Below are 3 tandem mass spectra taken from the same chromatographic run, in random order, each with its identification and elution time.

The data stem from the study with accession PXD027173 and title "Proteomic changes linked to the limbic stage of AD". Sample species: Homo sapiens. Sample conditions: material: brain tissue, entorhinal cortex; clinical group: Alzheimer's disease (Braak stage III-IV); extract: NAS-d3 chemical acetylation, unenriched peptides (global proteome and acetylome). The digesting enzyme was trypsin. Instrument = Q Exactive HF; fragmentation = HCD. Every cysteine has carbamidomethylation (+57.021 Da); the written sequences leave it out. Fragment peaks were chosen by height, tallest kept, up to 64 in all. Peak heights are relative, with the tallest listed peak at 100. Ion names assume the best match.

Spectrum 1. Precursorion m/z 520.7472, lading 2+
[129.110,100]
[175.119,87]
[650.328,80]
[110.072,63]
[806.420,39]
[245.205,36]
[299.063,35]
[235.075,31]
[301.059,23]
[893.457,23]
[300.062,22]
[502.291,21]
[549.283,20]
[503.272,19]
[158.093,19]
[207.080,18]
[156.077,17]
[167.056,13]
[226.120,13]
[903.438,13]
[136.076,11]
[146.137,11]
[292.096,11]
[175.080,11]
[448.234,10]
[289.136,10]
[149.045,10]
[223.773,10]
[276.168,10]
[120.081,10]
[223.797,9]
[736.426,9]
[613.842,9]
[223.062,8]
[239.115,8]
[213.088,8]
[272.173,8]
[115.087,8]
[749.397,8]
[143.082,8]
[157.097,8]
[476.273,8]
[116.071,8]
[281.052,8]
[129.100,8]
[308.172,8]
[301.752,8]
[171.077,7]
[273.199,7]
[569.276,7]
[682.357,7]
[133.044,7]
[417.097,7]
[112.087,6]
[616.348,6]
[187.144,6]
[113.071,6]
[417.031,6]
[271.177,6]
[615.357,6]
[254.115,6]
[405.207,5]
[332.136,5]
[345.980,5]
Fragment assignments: y1 at 175.119, y5 at 650.328, y7 at 806.420, b2 at 235.075, y8 at 893.457, y4 at 549.283, y1-NH3 at 158.093, a2 at 207.080, b3 at 292.096, y3 at 448.234, y6 at 749.397, b2-CH4SO at 171.077, immonium C(cam) at 133.044, immonium R-NH3 at 112.087, y2-NH3 at 271.177
Candidate peptides:
1) M[+15.9949]SGVTTCLR | 99%
Recorded at 39.9 min

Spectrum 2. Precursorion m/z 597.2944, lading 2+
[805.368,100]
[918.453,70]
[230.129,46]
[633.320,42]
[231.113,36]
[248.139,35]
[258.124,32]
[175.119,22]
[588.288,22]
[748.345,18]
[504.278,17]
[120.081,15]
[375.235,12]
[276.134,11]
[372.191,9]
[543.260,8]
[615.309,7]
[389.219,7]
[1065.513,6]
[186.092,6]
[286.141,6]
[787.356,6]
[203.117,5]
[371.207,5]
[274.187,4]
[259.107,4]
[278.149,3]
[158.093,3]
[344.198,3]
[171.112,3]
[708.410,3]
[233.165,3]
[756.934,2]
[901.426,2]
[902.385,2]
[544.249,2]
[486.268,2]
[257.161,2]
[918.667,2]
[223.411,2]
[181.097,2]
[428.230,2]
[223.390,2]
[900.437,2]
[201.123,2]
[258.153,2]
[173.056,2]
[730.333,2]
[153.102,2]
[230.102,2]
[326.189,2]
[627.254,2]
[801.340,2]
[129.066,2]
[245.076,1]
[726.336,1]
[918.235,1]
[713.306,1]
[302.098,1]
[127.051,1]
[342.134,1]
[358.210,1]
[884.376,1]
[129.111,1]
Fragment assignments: y7 at 805.368, y8 at 918.453, y5 at 633.320, a2 at 248.139, b2-H2O at 258.124, y1 at 175.119, prec-H2O++ at 588.288, y6 at 748.345, y4 at 504.278, immonium F at 120.081, y3 at 375.235, b2 at 276.134, b3-NH3 at 372.191, b5-H2O at 543.260, y5-H2O at 615.309, b3 at 389.219, y9 at 1065.513, internal LGD at 286.141, y7-H2O at 787.356, b3-H2O at 371.207, y2 at 274.187, b2-NH3 at 259.107, y1-NH3 at 158.093, internal LG at 171.112, y8-NH3 at 901.426, b8-H2O at 902.385, y4-H2O at 486.268, y2-NH3 at 257.161, b4-H2O at 428.230, y8-H2O at 900.437, internal TV at 201.123, internal GD at 173.056, y6-H2O at 730.333, b7-H2O at 801.340, internal DE at 245.076, internal GDE at 302.098, y3-NH3 at 358.210
Candidate peptides:
1) QFLGDEETVR | 99%
Recorded at 67.8 min

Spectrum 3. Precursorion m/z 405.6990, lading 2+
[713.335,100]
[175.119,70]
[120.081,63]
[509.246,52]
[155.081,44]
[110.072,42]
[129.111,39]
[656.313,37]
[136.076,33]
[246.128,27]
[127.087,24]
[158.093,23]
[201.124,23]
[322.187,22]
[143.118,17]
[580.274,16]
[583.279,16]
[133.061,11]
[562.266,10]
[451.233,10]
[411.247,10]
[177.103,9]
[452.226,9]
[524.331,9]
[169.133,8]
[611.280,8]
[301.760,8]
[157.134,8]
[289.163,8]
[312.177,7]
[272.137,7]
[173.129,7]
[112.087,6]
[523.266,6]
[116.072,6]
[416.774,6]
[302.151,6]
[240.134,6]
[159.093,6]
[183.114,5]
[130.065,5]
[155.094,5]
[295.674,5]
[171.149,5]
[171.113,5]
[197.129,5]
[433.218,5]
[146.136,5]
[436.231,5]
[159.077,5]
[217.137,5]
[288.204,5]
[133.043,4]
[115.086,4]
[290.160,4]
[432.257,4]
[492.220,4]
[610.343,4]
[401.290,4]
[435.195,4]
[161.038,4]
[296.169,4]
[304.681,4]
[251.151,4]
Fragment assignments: y7 at 713.335, y1 at 175.119, immonium F at 120.081, y5 at 509.246, b2 at 155.081, y6 at 656.313, immonium Y at 136.076, a2 at 127.087, y1-NH3 at 158.093, y4 at 452.226, y3 at 289.163, y3-NH3 at 272.137, immonium R-NH3 at 112.087, b3 at 302.151, y5-NH3 at 492.220, y4-NH3 at 435.195
Candidate peptides:
1) PGFGYGGR | 99%
Recorded at 59.1 min